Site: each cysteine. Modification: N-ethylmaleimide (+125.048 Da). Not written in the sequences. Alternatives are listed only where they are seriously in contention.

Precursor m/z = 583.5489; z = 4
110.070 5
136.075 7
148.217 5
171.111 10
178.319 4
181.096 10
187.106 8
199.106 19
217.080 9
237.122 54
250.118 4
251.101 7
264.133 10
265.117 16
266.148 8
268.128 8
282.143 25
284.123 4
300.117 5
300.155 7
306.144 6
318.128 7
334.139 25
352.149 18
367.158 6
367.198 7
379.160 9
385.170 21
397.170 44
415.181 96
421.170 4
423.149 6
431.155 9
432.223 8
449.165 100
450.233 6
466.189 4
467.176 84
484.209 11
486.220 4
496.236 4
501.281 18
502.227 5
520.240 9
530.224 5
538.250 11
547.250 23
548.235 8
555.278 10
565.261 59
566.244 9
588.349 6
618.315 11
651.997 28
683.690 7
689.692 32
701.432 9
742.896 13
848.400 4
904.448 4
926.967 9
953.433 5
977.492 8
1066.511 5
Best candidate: TYLTGSSHPTVADYHLWAALK
Confidence: highly likely
Modifications: none | Formula: C108H159N27O31 | Mass error: -1.3 ppm | Explained intensity: 21% | Bonds covered: 7 of 20 | Protein: glutamate--tRNA ligase (FGENESH: predicted gene_13.274, A0A0K3CNL8) | Protein positions: 122-142 | Species: Rhodotorula toruloides
Matched peaks: imm H at 110.070; imm Y at 136.075; a2 at 237.122; b2 at 265.117; y8 2+ at 501.281; y5 at 588.349; y17 3+ at 618.315; y18 3+ at 651.997; y19 3+ at 689.692; y6 at 701.432; y13 2+ at 742.896; y17 2+ at 926.967; y18 2+ at 977.492

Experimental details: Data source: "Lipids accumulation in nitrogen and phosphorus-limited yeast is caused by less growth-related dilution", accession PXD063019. Species in the dataset: Yarrowia lipolytica and Rhodotorula toruloides. Sample details: strain: IFO0880; material: cells; method: label-free data-dependent acquisition, Orbitrap Fusion Lumos. Digested with trypsin. Which fragmentation method? HCD.